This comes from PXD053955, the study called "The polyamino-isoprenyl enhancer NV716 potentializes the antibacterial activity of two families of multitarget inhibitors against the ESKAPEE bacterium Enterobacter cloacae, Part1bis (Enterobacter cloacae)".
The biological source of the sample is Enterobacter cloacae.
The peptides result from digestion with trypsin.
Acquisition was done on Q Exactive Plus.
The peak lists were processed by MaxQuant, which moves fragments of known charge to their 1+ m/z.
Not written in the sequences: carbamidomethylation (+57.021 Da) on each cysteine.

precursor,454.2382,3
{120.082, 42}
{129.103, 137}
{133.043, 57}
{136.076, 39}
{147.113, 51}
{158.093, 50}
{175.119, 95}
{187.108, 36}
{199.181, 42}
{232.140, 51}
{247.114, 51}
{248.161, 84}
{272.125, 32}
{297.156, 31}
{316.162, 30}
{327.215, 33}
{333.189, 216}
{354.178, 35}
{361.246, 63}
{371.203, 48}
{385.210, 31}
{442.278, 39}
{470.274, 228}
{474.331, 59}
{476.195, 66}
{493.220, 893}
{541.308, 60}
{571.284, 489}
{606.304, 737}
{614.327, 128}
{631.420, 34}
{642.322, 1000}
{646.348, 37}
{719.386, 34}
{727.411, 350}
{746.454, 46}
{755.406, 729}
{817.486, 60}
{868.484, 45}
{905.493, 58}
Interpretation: AVREDAIICTGR (99%)
Modified residues: only the fixed ones
Calculated mass: 1359.6929 Da
Mass error: -0.1 ppm
Share of listed intensity explained: 80%
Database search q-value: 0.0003
Neutral mass: 1359.693 Da
Residues the ladder does not order: A1-R3, E4-D5
Ion assignments:
{120.082, 42} unknown
{129.103, 137} unknown
{133.043, 57} imm C(cam)
{136.076, 39} unknown
{147.113, 51} unknown
{158.093, 50} y1-NH3
{175.119, 95} y1
{187.108, 36} unknown
{199.181, 42} unknown
{232.140, 51} y2
{247.114, 51} y4 2+
{248.161, 84} unknown
{272.125, 32} unknown
{297.156, 31} unknown
{316.162, 30} y3-NH3
{327.215, 33} b3
{333.189, 216} y3
{354.178, 35} unknown
{361.246, 63} unknown
{371.203, 48} unknown
{385.210, 31} unknown
{442.278, 39} unknown
{470.274, 228} unknown
{474.331, 59} unknown
{476.195, 66} y4-NH3
{493.220, 893} y4
{541.308, 60} unknown
{571.284, 489} b5
{606.304, 737} y5
{614.327, 128} a6
{631.420, 34} unknown
{642.322, 1000} b6
{646.348, 37} unknown
{719.386, 34} y6
{727.411, 350} a7
{746.454, 46} unknown
{755.406, 729} b7
{817.486, 60} unknown
{868.484, 45} b8
{905.493, 58} unknown